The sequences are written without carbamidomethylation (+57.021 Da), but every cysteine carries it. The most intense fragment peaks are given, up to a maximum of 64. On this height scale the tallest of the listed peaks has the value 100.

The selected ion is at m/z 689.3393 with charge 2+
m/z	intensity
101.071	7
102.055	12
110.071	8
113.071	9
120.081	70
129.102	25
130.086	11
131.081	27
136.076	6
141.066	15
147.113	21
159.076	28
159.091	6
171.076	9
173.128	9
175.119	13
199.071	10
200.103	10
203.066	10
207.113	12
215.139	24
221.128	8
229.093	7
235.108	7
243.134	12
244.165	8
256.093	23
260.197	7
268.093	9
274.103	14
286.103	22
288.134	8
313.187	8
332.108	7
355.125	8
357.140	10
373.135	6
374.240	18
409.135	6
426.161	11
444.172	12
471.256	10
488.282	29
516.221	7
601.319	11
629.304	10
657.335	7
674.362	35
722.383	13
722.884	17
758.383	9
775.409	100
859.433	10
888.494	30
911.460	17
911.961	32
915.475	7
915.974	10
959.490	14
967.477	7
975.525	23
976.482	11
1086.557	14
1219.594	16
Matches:
1. ASDT[Formyl]SITWNNLK (confidence 60%)
2. ASDTS[Formyl]ITWNNLK (confidence 30%)
The peaks do not settle the modification site.
Precursor neutral mass: 1376.664 Da
Labelled peaks (top candidate): y1-H2O 129.102, y1-NH3 130.086, a2 131.081, b2-H2O 141.066, y1 147.113, b2 159.076, imm(W) 159.091, internal SD 203.066, internal IT 215.139, internal NN 229.093, b3-H2O 256.093, y2 260.197, b3 274.103, internal TW 288.134, internal SDT[Formyl] 332.108, y3 374.240, y4-NH3 471.256, y4 488.282, internal TWNN 516.221, y5-NH3 657.335, y5 674.362, y6-NH3 758.383, y6 775.409, y7 888.494, y8 975.525, y9-H2O 1086.557, y10 1219.594

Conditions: This sample is of Mus musculus origin. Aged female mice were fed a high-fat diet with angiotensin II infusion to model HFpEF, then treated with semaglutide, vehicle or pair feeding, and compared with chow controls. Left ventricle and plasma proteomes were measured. Sample details: material: blood plasma. Peptides were generated by digestion with trypsin. These are HCD spectra.